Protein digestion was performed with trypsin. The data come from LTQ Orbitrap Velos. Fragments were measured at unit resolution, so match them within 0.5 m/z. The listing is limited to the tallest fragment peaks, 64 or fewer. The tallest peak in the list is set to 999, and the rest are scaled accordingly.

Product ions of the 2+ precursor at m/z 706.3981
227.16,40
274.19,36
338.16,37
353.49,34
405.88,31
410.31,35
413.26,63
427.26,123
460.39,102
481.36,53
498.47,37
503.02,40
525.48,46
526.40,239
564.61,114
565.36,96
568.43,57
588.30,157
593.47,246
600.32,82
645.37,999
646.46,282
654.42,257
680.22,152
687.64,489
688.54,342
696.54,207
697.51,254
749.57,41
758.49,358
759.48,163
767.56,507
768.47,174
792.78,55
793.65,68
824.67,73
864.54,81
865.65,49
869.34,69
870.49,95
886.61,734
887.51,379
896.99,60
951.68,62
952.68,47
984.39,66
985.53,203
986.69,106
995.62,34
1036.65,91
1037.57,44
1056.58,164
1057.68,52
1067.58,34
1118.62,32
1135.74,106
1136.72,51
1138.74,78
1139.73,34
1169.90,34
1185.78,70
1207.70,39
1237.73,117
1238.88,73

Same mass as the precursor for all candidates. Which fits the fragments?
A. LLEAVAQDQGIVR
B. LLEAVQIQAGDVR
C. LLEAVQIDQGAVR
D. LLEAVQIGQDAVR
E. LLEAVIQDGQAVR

Answer: D, LLEAVQIGQDAVR. Count the b and y ions that match: 12 for A, 15 for B, 16 for C, 20 for D and 14 for E.

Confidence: confident
Assignments: [(274.19, "y2"), (460.39, "y4"), (588.30, "y5"), (645.37, "y6"), (758.49, "y7"), (886.61, "y8"), (985.53, "y9"), (1056.58, "y10"), (1185.78, "y11"), (593.47, "y11^2"), (227.16, "b2"), (427.26, "b4"), (526.40, "b5"), (654.42, "b6"), (767.56, "b7"), (824.67, "b8"), (1067.58, "b10"), (1138.74, "b11"), (1237.73, "b12"), (338.16, "b3-H2O"), (410.31, "b4-NH3"), (749.57, "b7-H2O"), (498.47, "a5"), (697.51, "parent-H2O^2"), (646.46, "y6 isotope"), (759.48, "y7 isotope"), (768.47, "b7 isotope"), (887.51, "y8 isotope"), (986.69, "y9 isotope"), (1057.68, "y10 isotope"), (1139.73, "b11 isotope"), (1238.88, "b12 isotope")]